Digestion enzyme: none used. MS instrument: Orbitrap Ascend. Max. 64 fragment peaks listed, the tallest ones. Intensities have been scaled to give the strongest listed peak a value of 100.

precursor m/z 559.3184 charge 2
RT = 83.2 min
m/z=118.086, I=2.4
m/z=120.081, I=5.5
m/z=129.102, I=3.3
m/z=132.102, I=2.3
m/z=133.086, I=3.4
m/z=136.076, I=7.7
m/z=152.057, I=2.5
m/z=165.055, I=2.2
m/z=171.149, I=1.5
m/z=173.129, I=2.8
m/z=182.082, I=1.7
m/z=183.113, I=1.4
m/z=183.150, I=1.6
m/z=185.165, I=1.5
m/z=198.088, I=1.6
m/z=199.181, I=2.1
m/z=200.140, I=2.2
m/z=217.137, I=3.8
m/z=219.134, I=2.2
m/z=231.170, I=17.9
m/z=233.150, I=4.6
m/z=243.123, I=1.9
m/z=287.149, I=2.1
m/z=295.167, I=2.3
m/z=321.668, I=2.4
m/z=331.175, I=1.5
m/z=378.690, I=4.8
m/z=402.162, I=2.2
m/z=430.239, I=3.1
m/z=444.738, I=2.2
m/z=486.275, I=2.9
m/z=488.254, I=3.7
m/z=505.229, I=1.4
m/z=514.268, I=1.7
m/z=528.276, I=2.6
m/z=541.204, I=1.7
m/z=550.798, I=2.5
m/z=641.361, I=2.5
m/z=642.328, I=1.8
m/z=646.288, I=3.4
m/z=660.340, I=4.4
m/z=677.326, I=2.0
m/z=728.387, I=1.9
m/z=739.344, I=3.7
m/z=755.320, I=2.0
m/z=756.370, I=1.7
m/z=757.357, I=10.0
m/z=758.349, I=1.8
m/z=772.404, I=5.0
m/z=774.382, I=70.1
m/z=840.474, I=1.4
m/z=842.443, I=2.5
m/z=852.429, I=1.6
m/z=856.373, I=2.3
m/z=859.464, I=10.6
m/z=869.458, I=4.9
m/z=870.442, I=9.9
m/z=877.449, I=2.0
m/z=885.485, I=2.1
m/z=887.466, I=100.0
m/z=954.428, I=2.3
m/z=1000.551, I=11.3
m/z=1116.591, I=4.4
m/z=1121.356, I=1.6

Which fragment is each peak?
118.09 is y1 +V, 231.17 is y2 +L, 488.25 is b4, 660.34 is b6 +AT, 774.38 is b7 +N, 887.47 is b8 +I, 1000.55 is b9 +L, 728.39 is y7-NH3, 642.33 is b6-H2O, 321.67 is b6-H2O++, 756.37 is b7-H2O, 757.36 is b7-NH3, 378.69 is b7-H2O++, 869.46 is b8-H2O, 870.44 is b8-NH3, 402.16 is int. DATN

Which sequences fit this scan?
KIMDATNILV
ID confidence: almost certain
Lower-ranked matches: nothing close

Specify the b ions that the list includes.
b4, b6, b7, b8 and b9.